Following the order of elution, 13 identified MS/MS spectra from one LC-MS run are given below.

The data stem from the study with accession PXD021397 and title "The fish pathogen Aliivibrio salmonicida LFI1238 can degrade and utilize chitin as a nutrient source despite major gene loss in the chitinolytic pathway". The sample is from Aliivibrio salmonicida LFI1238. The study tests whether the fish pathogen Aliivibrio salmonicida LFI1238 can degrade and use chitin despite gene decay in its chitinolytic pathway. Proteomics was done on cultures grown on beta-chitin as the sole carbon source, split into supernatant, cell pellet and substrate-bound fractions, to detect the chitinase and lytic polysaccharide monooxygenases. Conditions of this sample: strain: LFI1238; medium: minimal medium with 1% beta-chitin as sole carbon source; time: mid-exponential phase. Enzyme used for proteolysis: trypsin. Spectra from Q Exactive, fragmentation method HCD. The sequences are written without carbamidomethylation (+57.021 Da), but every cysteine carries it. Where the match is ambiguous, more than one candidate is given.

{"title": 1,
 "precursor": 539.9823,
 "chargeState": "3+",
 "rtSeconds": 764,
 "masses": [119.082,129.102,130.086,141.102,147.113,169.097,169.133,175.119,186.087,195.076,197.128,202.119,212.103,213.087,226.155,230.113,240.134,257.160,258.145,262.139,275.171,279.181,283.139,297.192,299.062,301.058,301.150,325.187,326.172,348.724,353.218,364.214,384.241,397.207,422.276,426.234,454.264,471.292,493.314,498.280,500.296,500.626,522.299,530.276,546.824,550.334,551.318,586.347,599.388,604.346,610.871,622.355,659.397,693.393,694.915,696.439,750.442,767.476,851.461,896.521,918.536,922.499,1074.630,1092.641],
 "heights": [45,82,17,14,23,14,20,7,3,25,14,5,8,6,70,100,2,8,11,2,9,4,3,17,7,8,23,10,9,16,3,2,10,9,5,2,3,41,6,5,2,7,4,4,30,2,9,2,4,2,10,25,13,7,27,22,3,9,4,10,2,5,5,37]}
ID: TQAPKPVEAPKPVQK (prob. 0.99)
Chemical formula: C73H124N20O21 | Bond coverage: 11 of 14 | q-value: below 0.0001 | Observed mass: 1616.925 Da
Annotated peaks:
y1-H2O 129.102
y1-NH3 130.086
int(AP-CO) 141.102
y1 147.113
int(AP) 169.097
int(PV-CO) 169.133
int(PV) 197.128
a2 202.119
b2-H2O 212.103
b2-NH3 213.087
int(PK) 226.155
b2 230.113
y2-H2O 257.160
y2-NH3 258.145
y2 275.171
b3-H2O 283.139
int(APK) 297.192
b3 301.150
int(PVQ) 325.187
int(PVE) 326.172
y6 2+ 348.724
y7 2+ 384.241
int(PVEA) 397.207
int(PKPV) 422.276
b8 2+ 426.234
y4-NH3 454.264
y4 471.292
y10 2+ 546.824
int(PKPVQ) 550.334
int(PKPVE) 551.318
y5 599.388
y11 2+ 610.871
int(PKPVEA) 622.355
y12 2+ 659.397
y13 2+ 694.915
y6 696.439
y7 767.476
b8 851.461
y8 896.521
b9 922.499
y10-H2O 1074.630
y10 1092.641

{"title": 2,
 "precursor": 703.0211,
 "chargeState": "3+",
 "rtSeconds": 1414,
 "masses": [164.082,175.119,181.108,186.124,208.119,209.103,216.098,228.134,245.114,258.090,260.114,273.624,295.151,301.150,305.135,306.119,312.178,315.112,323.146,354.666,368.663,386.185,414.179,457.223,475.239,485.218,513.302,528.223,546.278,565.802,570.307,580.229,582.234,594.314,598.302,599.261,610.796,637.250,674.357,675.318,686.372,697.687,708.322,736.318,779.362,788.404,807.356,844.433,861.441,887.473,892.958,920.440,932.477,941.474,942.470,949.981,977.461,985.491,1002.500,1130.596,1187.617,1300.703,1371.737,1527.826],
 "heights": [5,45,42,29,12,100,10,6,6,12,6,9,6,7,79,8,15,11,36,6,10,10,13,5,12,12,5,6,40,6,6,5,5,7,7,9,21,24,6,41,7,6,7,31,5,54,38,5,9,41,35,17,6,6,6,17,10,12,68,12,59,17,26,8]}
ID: HANPCGVALGKDVLEAYHR (prob. 0.99)
Chemical formula: C91H143N29O27S | Bond coverage: 18 of 18 | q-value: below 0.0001 | Observed mass: 2106.041 Da
Annotated peaks:
y1 175.119
a2 181.108
int(GK) 186.124
b2 209.103
int(GVA) 228.134
int(PC) 258.090
a3 295.151
int(GKD) 301.150
b3-H2O 305.135
b3-NH3 306.119
y2 312.178
int(PCG) 315.112
b3 323.146
b7 2+ 368.663
int(PCGV) 414.179
y3 475.239
int(PCGVA) 485.218
y4 546.278
y9 2+ 565.802
b5 580.229
y10 2+ 594.314
int(PCGVAL) 598.302
b12 2+ 610.796
b6 637.250
y5 675.318
y12 2+ 686.372
a7 708.322
b7 736.318
a8 779.362
y6 788.404
b8 807.356
y15 2+ 844.433
y7 887.473
y16 2+ 892.958
b9 920.440
y17-NH3 2+ 941.474
y17 2+ 949.981
b10 977.461
y18 2+ 985.491
y8 1002.500
y9 1130.596
y10 1187.617
y11 1300.703
y12 1371.737
y14 1527.826

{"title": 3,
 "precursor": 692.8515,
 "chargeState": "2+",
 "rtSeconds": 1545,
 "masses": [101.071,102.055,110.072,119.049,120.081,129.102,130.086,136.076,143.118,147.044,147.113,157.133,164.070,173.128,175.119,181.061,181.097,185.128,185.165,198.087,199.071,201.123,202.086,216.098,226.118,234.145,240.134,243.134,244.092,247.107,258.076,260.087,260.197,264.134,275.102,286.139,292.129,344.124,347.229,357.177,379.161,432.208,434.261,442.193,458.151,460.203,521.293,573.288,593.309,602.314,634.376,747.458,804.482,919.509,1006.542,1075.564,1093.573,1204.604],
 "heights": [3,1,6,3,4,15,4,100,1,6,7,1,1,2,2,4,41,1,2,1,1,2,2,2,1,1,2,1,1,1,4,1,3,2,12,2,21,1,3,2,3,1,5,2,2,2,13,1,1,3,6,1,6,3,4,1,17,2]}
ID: YQSSDGLISSSLK (prob. 0.99)
Chemical formula: C59H97N15O23 | Bond coverage: 11 of 12 | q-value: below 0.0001 | Observed mass: 1383.688 Da
Annotated peaks:
imm(Q) 101.071
y1-H2O 129.102
y1-NH3 130.086
imm(Y) 136.076
y1 147.113
int(IS-CO) 173.128
int(QS-H2O) 198.087
int(IS) 201.123
int(QS) 216.098
int(SDG) 260.087
y2 260.197
a2 264.134
b2-NH3 275.102
int(DGL) 286.139
b2 292.129
y3 347.229
b3 379.161
y4 434.261
y5 521.293
y12-H2O 2+ 602.314
y6 634.376
y7 747.458
y8 804.482
y9 919.509
y10 1006.542
y11-H2O 1075.564
y11 1093.573
y12-NH3 1204.604

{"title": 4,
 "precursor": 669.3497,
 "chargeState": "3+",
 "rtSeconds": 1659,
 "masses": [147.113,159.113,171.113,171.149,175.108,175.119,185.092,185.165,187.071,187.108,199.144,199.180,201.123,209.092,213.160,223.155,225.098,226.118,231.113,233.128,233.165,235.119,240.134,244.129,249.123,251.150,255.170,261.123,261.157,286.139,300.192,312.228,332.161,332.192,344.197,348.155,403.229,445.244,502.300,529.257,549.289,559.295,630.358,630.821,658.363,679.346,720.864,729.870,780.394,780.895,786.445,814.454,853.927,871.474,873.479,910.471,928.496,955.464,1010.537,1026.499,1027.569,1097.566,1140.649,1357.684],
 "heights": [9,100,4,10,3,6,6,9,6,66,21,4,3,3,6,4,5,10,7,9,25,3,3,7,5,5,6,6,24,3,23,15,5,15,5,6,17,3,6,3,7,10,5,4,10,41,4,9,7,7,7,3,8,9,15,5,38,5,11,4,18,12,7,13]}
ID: SVLFTTPYSHSGVQVAANK (prob. 0.99)
Chemical formula: C90H140N24O28 | Bond coverage: 16 of 18 | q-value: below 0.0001 | Observed mass: 2005.027 Da
Annotated peaks:
y1 147.113
a2 159.113
int(VA) 171.113
int(VL-CO) 185.165
b2 187.108
int(VL) 213.160
int(SH) 225.098
int(FT-H2O) 231.113
int(PY-CO) 233.128
y2-NH3 244.129
int(FT) 249.123
int(PY) 261.123
y2 261.157
b3 300.192
y3 332.192
int(PYS) 348.155
y4 403.229
y5 502.300
y11 2+ 549.289
y6 630.358
y12 2+ 630.821
y13 2+ 679.346
y14-H2O 2+ 720.864
y14 2+ 729.870
y15 2+ 780.394
y15 2+ iso1 780.895
y8 786.445
y16 2+ 853.927
y9 873.479
y17 2+ 910.471
y10 1010.537
y11 1097.566
y13 1357.684
Further peaks fit a co-eluting peptide: VVIVGGGVVGANAAR, 2+, precursor 669.90. Ions: y1 175.119, b2 199.144, b3 312.228, y6 559.295, y7 658.363, y9 814.454, y10 871.474, y11 928.496, y12 1027.569, y13 1140.649

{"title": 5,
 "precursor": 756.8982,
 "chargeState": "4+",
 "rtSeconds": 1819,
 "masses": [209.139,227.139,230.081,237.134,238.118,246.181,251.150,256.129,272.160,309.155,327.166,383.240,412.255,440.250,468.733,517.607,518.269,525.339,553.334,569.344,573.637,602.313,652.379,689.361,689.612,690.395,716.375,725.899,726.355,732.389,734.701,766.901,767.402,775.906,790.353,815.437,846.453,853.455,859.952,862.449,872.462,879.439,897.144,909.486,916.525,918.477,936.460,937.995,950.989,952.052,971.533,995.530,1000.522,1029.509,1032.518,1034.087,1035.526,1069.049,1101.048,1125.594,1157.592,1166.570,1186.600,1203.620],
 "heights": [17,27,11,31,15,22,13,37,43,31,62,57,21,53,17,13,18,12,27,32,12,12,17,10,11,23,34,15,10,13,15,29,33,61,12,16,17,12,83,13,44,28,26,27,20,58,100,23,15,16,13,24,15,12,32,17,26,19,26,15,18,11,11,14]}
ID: SALPASAILHYAGRPASASPAVGYM(ox)SVHVK (prob. 0.90)
Chemical formula: C135H214N38O39S | Bond coverage: 14 of 29 | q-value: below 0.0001 | Observed mass: 3023.564 Da
Annotated peaks:
int(VH-CO) 209.139
int(VH) 237.134
int(PAS-H2O) 238.118
y2 246.181
int(LH) 251.150
int(PAS) 256.129
b3 272.160
int(PASA) 327.166
y3 383.240
a5 412.255
b5 440.250
y8 2+ 468.733
y9 2+ 518.269
int(PASAIL) 553.334
y5 569.344
y11 2+ 602.313
y6-CH4SO 652.379
y6 716.375
y7-CH4SO 815.437
y25 3+ 862.449
y8-CH4SO 872.462
y7 879.439
y27 3+ 918.477
y8 936.460
y19 2+ 950.989
y9-CH4SO 971.533
b21 2+ 995.530
y20-CH4SO 2+ 1000.522
y20 2+ 1032.518
y9 1035.526
y21-CH4SO 2+ 1069.049
y21 2+ 1101.048
y22-CH4SO 2+ 1125.594
y22 2+ 1157.592
y11-NH3 1186.600
y11 1203.620

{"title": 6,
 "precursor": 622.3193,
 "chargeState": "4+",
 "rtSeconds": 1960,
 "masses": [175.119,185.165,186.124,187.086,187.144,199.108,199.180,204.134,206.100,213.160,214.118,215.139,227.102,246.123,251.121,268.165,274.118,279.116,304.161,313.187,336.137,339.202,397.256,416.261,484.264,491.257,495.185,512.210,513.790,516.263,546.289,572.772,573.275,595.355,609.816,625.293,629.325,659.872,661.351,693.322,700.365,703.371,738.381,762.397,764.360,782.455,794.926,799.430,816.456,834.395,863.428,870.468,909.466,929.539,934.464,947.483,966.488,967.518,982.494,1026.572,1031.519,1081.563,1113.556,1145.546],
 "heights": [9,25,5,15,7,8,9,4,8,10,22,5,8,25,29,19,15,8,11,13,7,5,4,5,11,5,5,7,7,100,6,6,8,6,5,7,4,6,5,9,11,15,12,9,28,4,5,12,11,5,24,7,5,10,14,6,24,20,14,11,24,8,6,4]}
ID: SWPENGNILASVHVGSENPTHIK (prob. 0.90)
Chemical formula: C109H168N32O35 | Bond coverage: 8 of 22 | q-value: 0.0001 | Observed mass: 2485.248 Da
Annotated peaks:
a2 246.123
b2 274.118
y3 397.256
y5 595.355
y11 2+ 609.816
y14 2+ 738.381
y15 2+ 794.926
y9 982.494
y10 1081.563
Further peaks fit a co-eluting peptide: VLPAVAM(ox)LEER, 2+, precursor 622.34. Ions: y1 175.119, b2 213.160, y2 304.161, y4 546.289, y5 693.322, y6 764.360, y7 863.428, y8 934.464, y9 1031.519

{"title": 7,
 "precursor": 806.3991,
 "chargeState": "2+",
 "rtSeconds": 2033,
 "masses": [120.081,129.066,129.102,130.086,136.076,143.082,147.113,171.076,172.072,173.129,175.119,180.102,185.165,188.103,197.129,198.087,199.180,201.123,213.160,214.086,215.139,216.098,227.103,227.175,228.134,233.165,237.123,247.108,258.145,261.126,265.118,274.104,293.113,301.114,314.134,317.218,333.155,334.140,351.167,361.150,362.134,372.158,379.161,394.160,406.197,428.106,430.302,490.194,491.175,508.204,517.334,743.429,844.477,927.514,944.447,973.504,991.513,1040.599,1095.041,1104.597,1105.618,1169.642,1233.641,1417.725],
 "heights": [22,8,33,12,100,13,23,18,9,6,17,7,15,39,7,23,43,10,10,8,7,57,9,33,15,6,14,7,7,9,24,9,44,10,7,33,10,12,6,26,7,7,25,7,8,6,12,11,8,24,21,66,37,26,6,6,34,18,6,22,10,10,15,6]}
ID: NTYEIM(ox)TPESIGLK (prob. 0.99)
Chemical formula: C70H114N16O25S | Bond coverage: 10 of 13 | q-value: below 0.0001 | Observed mass: 1610.784 Da
Annotated peaks:
y1-H2O 129.102
y1-NH3 130.086
imm(Y) 136.076
y1 147.113
int(SI-CO) 173.129
a2 188.103
b2-H2O 198.087
int(SI) 201.123
b2 216.098
int(PE) 227.103
int(TY-CO) 237.123
int(TY-H2O) 247.108
int(SIG) 258.145
int(IM(ox)) 261.126
int(TY) 265.118
int(YE) 293.113
int(PES) 314.134
y3 317.218
a3 351.167
b3-H2O 361.150
b3-NH3 362.134
b3 379.161
int(TYE) 394.160
int(YEI) 406.197
y4 430.302
b4-H2O 490.194
b4-NH3 491.175
b4 508.204
y5 517.334
y7 743.429
y8 844.477
y9-CH4SO 927.514
y9-H2O 973.504
y9 991.513
y10-CH4SO 1040.599
y10 1104.597
y11-CH4SO 1169.642
y11 1233.641

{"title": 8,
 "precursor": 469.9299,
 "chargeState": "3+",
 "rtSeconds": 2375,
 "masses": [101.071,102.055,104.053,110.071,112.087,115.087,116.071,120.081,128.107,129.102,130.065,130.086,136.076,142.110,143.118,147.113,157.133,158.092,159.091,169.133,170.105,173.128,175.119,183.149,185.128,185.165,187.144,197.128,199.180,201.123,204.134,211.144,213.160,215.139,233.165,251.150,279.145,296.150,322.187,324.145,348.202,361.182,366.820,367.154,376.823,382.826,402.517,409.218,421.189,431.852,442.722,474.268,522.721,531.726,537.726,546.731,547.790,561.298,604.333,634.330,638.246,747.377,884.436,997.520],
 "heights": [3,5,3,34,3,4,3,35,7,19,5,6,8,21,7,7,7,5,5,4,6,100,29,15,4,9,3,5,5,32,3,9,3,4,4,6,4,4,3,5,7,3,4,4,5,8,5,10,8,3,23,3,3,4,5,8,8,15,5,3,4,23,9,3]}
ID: SILPIHWSIADR (prob. 0.99)
Chemical formula: C65H102N18O17 | Bond coverage: 9 of 11 | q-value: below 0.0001 | Observed mass: 1406.768 Da
Annotated peaks:
imm(H) 110.071
imm(R-NH3) 112.087
int(IA-CO) 157.133
y1-NH3 158.092
imm(W) 159.091
a2 173.128
y1 175.119
int(LP-CO) 183.149
int(IA) 185.128
b2 201.123
int(LP) 211.144
int(IH) 251.150
int(HW-CO) 296.150
int(HW) 324.145
int(PIH) 348.202
y3 361.182
y7 2+ 442.722
y4 474.268
y9 2+ 547.790
y5 561.298
y10 2+ 604.333
y6 747.377
y7 884.436
y8 997.520

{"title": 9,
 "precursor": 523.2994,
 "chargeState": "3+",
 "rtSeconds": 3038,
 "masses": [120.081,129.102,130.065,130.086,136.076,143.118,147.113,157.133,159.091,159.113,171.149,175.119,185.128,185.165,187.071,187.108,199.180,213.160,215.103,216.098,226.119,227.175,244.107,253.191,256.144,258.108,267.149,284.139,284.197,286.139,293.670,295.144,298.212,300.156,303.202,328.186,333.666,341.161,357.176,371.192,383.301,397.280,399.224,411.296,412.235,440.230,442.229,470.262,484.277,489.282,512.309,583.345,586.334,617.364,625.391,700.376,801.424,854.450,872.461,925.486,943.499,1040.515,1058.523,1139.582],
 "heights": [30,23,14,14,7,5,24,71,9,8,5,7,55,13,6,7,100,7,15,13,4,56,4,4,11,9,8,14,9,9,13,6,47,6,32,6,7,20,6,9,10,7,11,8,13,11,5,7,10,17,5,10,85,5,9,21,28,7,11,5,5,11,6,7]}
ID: LLAIVDAATNPWGVK (prob. 0.99)
Chemical formula: C73H118N18O20 | Bond coverage: 12 of 14 | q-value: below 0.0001 | Observed mass: 1566.876 Da
Annotated peaks:
y1-H2O 129.102
y1-NH3 130.086
y1 147.113
int(LA-CO) 157.133
imm(W) 159.091
int(LA) 185.128
int(IV-CO) 185.165
int(DA) 187.071
int(VD-CO) 187.108
a2 199.180
int(IV) 213.160
int(VD) 215.103
int(TN) 216.098
b2 227.175
int(WG) 244.107
int(PW-CO) 256.144
int(DAA) 258.108
int(PW) 284.139
int(AIV) 284.197
int(VDA) 286.139
y5 2+ 293.670
b3 298.212
y3 303.202
int(IVD) 328.186
int(PWG) 341.161
int(VDAA) 357.176
a4 383.301
int(LAIV) 397.280
int(AIVD) 399.224
b4 411.296
int(PWGV) 440.230
y4 489.282
y5 586.334
b6 625.391
y6 700.376
y7 801.424
y8-H2O 854.450
y8 872.461
y9-H2O 925.486
y9 943.499
y10-H2O 1040.515
y10 1058.523
y11-H2O 1139.582

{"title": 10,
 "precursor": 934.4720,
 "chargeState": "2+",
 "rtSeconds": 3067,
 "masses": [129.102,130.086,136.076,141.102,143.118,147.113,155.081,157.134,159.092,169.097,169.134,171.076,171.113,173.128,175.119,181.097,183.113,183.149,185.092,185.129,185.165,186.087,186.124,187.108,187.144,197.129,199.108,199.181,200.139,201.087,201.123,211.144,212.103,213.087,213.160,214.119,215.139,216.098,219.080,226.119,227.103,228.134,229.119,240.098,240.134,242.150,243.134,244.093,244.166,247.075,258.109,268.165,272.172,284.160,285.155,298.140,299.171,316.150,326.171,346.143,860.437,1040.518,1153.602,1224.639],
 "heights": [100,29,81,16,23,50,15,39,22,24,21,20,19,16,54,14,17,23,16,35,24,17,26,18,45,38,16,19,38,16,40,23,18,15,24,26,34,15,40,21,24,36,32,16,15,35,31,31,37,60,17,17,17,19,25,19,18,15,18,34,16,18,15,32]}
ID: DMVANLAIFDRDFNVK (prob. 0.90)
Chemical formula: C83H130N22O25S | Bond coverage: 6 of 15 | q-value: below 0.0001 | Observed mass: 1866.929 Da
Annotated peaks:
y1-H2O 129.102
y1-NH3 130.086
y1 147.113
a2 219.080
b2 247.075
b3 346.143
y8 1040.518
y9 1153.602
y10 1224.639

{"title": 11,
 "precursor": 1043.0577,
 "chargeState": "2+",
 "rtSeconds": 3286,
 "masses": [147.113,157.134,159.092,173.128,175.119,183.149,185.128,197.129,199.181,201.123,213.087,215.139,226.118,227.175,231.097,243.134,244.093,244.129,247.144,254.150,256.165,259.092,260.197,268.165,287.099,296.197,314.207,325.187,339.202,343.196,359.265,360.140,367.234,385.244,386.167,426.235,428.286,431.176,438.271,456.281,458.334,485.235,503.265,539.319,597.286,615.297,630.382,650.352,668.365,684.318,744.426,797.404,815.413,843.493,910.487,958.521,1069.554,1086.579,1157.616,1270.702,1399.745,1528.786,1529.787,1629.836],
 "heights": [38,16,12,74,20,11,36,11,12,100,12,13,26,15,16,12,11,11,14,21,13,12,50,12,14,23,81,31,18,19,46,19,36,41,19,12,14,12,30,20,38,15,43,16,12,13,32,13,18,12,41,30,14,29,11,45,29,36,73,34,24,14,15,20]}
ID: SILAATEELAQDVNGDVVIK (prob. 0.99)
Chemical formula: C90H153N23O33 | Bond coverage: 17 of 19 | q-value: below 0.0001 | Observed mass: 2084.101 Da
Annotated peaks:
y1 147.113
int(LA-CO) 157.134
a2 173.128
int(LA) 185.128
int(IL-CO) 199.181
b2 201.123
int(TE-H2O) 213.087
int(EL-CO) 215.139
int(AAT-H2O) 226.118
int(IL) 227.175
int(TE) 231.097
int(EL) 243.134
int(QD) 244.093
int(AAT) 244.129
int(LAA) 256.165
int(EE) 259.092
y2 260.197
int(NGD) 287.099
b3-H2O 296.197
b3 314.207
y3 359.265
int(TEE) 360.140
b4-H2O 367.234
b4 385.244
int(DVNG) 386.167
a5 428.286
int(ATEE) 431.176
b5-H2O 438.271
b5 456.281
y4 458.334
b6-H2O 539.319
y6 630.382
b7-H2O 668.365
y7 744.426
b8-H2O 797.404
b8 815.413
y8 843.493
b9-H2O 910.487
y9 958.521
y10-NH3 1069.554
y10 1086.579
y11 1157.616
y12 1270.702
y13 1399.745
y14 1528.786
y14 iso1 1529.787
y15 1629.836

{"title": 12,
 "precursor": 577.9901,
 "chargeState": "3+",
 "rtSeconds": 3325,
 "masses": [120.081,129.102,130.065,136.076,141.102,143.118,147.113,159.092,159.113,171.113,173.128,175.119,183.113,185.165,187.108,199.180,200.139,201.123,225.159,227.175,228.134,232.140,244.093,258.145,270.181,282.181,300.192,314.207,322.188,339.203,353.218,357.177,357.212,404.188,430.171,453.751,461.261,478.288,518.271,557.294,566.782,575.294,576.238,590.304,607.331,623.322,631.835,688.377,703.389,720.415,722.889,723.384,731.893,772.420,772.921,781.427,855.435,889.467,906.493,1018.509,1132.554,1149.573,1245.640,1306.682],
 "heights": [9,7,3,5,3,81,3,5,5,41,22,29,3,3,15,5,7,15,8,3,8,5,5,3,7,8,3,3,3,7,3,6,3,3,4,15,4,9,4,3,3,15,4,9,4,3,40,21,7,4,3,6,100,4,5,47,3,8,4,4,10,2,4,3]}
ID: GLVSILNEWIEFRR (prob. 0.99)
Chemical formula: C80H126N22O21 | Bond coverage: 11 of 13 | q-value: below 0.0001 | Observed mass: 1730.948 Da
Annotated peaks:
imm(F) 120.081
a2 143.118
imm(W) 159.092
int(VS-CO) 159.113
b2 171.113
int(SI-CO) 173.128
y1 175.119
int(SI-H2O) 183.113
int(VS) 187.108
int(IL-CO) 199.180
int(LN-CO) 200.139
int(SI) 201.123
int(IL) 227.175
int(LN) 228.134
int(NE) 244.093
b3 270.181
int(LVS-H2O) 282.181
int(LVS) 300.192
int(SIL) 314.207
b4-H2O 339.203
int(LNE) 357.177
b4 357.212
int(NEW) 430.171
y6 2+ 453.751
y3-NH3 461.261
y3 478.288
y7 2+ 518.271
y8-NH3 2+ 566.782
y8 2+ 575.294
y4-NH3 590.304
y4 607.331
y9-NH3 2+ 623.322
y9 2+ 631.835
y10 2+ 688.377
y5-NH3 703.389
y5 720.415
y11-H2O 2+ 722.889
y11-NH3 2+ 723.384
y11 2+ 731.893
y12-H2O 2+ 772.420
y12-NH3 2+ 772.921
y12 2+ 781.427
y6-NH3 889.467
y6 906.493
y7-NH3 1018.509
y8-NH3 1132.554
y8 1149.573
y9-NH3 1245.640

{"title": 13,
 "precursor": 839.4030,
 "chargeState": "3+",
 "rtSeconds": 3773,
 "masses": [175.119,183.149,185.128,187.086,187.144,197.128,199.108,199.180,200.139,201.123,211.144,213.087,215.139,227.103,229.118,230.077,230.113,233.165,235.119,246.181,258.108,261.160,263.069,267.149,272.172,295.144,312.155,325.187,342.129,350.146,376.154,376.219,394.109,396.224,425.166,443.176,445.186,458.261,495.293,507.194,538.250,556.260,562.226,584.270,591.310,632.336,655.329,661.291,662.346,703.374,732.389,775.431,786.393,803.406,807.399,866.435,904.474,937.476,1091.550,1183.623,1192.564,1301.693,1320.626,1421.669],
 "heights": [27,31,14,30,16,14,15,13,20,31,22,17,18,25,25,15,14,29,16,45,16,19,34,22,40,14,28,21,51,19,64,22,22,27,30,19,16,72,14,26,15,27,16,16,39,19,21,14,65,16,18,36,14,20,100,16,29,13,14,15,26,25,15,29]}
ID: IDM(ox)MIFFWDPLNAVPHDPDVK (prob. 0.85) or none of these (prob. 0.15)
Chemical formula: C117H170N26O32S2 | Bond coverage: 8 of 20 | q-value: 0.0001 | Observed mass: 2515.187 Da
Annotated peaks:
a2 201.123
b2 229.118
y2 246.181
b3-CH4SO 312.155
int(PLN) 325.187
int(PHD) 350.146
b3 376.154
int(DM(ox)M) 394.109
int(PLNA) 396.224
y4 458.261
int(PLNAV) 495.293
b4 507.194
y5-NH3 556.260
int(PHDPD) 562.226
int(PHDPDV) 661.291
y7 807.399
y15-H2O 2+ 866.435
y10 1091.550
y12 1301.693